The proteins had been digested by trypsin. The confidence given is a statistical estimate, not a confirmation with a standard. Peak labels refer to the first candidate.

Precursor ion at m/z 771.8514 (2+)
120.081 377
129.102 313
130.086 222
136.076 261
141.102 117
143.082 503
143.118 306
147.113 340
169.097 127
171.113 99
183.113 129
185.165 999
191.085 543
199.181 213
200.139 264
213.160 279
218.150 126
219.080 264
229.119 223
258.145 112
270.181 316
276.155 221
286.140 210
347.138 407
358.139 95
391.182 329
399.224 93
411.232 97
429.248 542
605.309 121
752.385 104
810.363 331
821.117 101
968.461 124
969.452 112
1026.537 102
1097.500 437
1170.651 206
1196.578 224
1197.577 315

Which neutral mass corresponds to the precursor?
1541.688 Da, from (m/z − 1.00728) × 2.

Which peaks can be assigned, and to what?
120.081 imm(F), 129.102 y1-H2O, 130.086 y1-NH3, 147.113 y1, 191.085 a2, 219.080 b2, 258.145 y2-H2O, 276.155 y2, 347.138 b3, 391.182 y3, 605.309 y5, 752.385 y6, 968.461 y8, 1097.500 y9, 1196.578 y10, 1197.577 y10 isotope

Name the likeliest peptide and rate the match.
1. SMQVETDFTIDEK [confident]

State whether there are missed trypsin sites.
None were missed.